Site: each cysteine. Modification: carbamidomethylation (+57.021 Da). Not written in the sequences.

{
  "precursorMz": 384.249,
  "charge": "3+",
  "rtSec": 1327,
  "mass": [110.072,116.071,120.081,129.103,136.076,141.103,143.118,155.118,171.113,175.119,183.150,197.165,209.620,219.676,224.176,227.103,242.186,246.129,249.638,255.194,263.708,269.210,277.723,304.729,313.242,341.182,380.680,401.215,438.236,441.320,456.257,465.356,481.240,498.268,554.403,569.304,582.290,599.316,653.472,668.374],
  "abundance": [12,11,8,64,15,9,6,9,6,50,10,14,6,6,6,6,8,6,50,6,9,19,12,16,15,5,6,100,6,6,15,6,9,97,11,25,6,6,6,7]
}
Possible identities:
1. KIKIVAPPER | 99%
Formula: C53H95N15O13
Explained intensity: 55%
Cleavages seen: 6 of 9
Neutral mass: 1149.725 Da
Residues whose order the peaks leave open: K1-I2, K3-I4, P8-E9
Identified fragments:
| m/z | ion |
|---|---|
| 143.12 | internal-VA-CO |
| 171.11 | internal-VA |
| 175.12 | y1 |
| 224.18 | b2-H2O |
| 227.10 | internal-PE |
| 242.19 | b2 |
| 249.64 | y4²⁺ |
| 401.22 | y3 |
| 465.36 | b4-H2O |
| 481.24 | y4-NH3 |
| 498.27 | y4 |
| 569.30 | y5 |
| 653.47 | b6 |
| 668.37 | y6 |

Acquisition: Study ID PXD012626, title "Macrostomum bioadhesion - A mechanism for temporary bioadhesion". The sample was prepared from Macrostomum lignano. Peptides were produced with Lys-N as the protease. Acquisition details: instrument Q Exactive, fragmentation HCD.